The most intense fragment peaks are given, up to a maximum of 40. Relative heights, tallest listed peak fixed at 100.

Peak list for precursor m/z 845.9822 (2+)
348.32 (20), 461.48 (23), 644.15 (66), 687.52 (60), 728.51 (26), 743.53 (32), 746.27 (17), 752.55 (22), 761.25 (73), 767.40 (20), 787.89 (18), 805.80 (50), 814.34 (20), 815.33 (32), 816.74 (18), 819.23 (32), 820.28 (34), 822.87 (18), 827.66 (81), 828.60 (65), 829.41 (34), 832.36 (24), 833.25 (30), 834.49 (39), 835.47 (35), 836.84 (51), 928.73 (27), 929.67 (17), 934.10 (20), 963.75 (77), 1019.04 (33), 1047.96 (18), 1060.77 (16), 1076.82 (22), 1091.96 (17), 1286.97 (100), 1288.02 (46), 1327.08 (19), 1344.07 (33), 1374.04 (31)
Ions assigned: {"y3+ +SNK": 348.32, "y4+ +L": 461.48, "y8+": 963.75, "y9+ +I": 1076.82, "y11+ +PL": 1286.97, "y11++": 644.15, "y12+ +S": 1374.04, "y12++": 687.52, "y13++ +F": 761.25, "b7+": 728.51, "b12+": 1344.07, "b12-NH3+": 1327.08, "precursor-H2O++": 836.84, "y11+ 13C": 1288.02}
Putative IDs: {"AVFSPLIQNFLLSNK": "99%"}
Modified residues: none; Elemental formula: C80H127N19O21; Monoisotopic mass: 1689.9454 Da; Explained intensity: 46%; Precursor neutral mass: 1689.950 Da

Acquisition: The origin of the sample is Selaginella moellendorffii. Recorded for this sample: run type: fraction series; material: green tissue; extract: native protein extract, size exclusion chromatography; fraction: SEC fraction 12. The proteins underwent trypsin digestion. Mass spectrometer: Orbitrap Fusion Lumos. MS2 resolution: low (0.5 m/z tolerance).